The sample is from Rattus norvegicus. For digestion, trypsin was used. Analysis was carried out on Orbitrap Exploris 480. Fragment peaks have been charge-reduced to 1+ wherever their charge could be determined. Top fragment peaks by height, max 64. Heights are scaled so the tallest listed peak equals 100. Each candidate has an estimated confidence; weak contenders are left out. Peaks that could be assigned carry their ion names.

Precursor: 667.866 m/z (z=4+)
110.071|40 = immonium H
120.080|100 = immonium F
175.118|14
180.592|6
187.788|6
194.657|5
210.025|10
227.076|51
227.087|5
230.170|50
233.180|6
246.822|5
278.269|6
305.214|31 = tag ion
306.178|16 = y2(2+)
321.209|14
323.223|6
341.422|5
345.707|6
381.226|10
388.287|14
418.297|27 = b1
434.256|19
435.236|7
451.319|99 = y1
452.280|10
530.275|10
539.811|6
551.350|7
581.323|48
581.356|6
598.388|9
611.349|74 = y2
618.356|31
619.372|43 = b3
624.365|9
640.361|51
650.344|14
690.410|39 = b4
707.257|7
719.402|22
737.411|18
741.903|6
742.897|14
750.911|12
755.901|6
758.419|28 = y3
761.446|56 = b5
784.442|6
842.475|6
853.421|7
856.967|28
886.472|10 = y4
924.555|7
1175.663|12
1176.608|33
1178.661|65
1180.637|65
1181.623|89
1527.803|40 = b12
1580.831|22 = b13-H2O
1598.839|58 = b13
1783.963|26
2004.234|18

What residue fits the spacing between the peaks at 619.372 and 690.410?
The match is alanine (A): gap 71.038, residue mass 71.037.

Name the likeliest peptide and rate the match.
[TMTpro]-ISNAAVSINDHTALAQFC[Carbamidomethyl]K[TMTpro]
Match probability: 99%

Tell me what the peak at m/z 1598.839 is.
At m/z 1598.839 the ion is b13, which denotes the first 13 residues (ISNAAVSINDHTA), charge 1+.

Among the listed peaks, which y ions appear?
y1, y2, y3 and y4.

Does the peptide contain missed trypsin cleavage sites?
No missed sites.